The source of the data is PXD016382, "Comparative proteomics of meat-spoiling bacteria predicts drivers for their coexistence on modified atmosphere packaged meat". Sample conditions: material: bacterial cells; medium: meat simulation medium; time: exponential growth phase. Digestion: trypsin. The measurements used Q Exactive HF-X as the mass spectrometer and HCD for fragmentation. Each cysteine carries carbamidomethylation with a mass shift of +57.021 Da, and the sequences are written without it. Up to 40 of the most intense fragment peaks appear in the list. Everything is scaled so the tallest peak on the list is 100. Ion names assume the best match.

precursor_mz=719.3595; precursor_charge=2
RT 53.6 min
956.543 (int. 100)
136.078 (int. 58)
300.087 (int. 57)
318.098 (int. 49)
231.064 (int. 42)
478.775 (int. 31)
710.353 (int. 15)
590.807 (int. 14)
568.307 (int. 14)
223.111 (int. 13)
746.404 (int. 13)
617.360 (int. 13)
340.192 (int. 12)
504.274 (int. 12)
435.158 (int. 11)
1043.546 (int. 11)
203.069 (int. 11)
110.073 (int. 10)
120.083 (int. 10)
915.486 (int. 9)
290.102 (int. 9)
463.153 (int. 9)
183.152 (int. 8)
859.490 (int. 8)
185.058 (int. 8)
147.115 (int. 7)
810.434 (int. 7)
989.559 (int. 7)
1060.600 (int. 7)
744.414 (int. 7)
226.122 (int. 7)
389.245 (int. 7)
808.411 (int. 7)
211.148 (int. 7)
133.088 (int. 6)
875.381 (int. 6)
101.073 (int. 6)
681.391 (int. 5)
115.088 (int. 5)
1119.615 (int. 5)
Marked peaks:
| m/z | ion |
|---|---|
| 956.54 | y8 |
| 136.08 | immonium Y |
| 300.09 | b3-H2O |
| 318.10 | b3 |
| 231.06 | b2 |
| 478.78 | y8++ |
| 568.31 | internal PLEID |
| 746.40 | y6 |
| 617.36 | y5 |
| 340.19 | internal PLE |
| 504.27 | y4 |
| 203.07 | a2 |
| 290.10 | a3 |
| 463.15 | b4-H2O |
| 183.15 | internal PL-CO |
| 859.49 | y7 |
| 147.12 | y1 |
| 389.25 | y3 |
| 211.15 | internal PL |
| 681.39 | internal PLEIDL |
| 1119.62 | y9 |
Best hit: DDSYPLEIDLEK selected as M+1
Posterior probability: 90%
Elemental formula: C63H97N13O25
Calculated mass: 1435.6719 Da
Measured neutral mass: 1436.704 Da (M+1 peak)
Order not fixed by the main ion series: L10-E11